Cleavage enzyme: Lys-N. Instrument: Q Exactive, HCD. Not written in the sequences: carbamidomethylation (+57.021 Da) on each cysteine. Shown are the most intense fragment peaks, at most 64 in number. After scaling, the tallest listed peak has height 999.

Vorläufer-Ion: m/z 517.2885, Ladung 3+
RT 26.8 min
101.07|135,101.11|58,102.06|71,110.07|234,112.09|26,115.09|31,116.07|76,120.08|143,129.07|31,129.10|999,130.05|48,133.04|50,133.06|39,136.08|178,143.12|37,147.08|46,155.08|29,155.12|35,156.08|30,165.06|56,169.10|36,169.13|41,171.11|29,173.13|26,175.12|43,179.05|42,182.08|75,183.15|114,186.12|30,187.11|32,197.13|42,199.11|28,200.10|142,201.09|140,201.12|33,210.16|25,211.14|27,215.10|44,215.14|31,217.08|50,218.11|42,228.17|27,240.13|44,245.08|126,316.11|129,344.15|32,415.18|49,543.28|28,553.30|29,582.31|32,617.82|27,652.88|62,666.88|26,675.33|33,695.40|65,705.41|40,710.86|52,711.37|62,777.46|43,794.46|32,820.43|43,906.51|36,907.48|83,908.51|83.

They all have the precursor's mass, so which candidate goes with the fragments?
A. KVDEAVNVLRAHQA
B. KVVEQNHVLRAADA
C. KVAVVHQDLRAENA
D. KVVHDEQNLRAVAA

KVDEAVNVLRAHQA, candidate A. b and y ions matched: 8 for A, 2 for B, 2 for C and 3 for D.

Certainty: confident
Assignments:
101.07 Imm-Q
101.11 a1
102.06 Imm-E
110.07 Imm-H
112.09 Imm-R-NH3
200.10 y2-H2O
201.09 y2-NH3
210.16 b2-H2O
211.14 b2-NH3
218.11 y2
228.17 b2
543.28 b5
582.31 y5
666.88 b12(2+)
695.40 y6
794.46 y7
908.51 y8